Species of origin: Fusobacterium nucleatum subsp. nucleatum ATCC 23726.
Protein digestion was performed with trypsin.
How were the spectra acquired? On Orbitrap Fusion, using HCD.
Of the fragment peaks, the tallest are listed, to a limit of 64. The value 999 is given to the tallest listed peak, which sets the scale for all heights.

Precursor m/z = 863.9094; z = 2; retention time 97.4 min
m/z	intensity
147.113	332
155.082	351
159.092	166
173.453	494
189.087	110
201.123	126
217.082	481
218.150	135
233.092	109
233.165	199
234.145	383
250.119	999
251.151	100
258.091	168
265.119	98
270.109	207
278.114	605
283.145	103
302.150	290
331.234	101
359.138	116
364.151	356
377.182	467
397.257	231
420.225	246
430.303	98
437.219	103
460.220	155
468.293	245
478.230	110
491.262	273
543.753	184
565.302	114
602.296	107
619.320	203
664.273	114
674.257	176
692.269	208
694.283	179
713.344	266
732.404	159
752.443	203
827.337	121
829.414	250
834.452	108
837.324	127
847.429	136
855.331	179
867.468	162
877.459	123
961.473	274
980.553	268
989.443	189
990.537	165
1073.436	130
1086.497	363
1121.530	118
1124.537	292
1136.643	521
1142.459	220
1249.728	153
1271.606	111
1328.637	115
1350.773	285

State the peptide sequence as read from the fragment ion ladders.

At charge 2+, a precursor m/z of 863.9094 gives a neutral mass of 1725.804 Da.

We read the y series from the C-terminus, starting from water plus a proton (19.018):
y1 147.113: +128.095 = K
y2 234.145: +87.032 = S
y3 420.225: +186.080 = W
y4 491.262: +71.037 = A
y5 619.320: +128.058 = Q
y6 732.404: +113.084 = L/I
y7 847.429: +115.025 = D
y8 961.473: +114.044 = N
y9 1124.537: +163.064 = Y
y10 1271.606: +147.069 = F
y11 1328.637: +57.031 = G
Last y ion to MH+: 398.17 = unidentified residues

Partial sequence: [398.17 Da]GFYNDLQAWSK. L stands for leucine or isoleucine, which have the same mass.

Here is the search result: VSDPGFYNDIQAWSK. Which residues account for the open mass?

VSDP weighs 398.180, for the gap of 398.17.
Whole peptide: calculated 1725.800 Da, measured 1725.804.

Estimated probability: 0.99
Explained peaks:
147.113  y1
159.092  immonium W
234.145  y2
270.109  int. DPG
302.150  int. PGF
420.225  y3
491.262  y4
602.296  y5-NH3
619.320  y5
694.283  int. PGFYND
713.344  y12^2
732.404  y6
829.414  y7-H2O
847.429  y7
961.473  y8
1124.537  y9
1271.606  y10
1328.637  y11
Further peaks fit a co-eluting peptide: NYVTLGVIDNGIAHIK [z=2] - b2 278.114, b3 377.182, y3 397.257, y4 468.293, b4 478.230, y7 752.443, y8 867.468, y9 980.553, y11 1136.643, y12 1249.728, y13 1350.773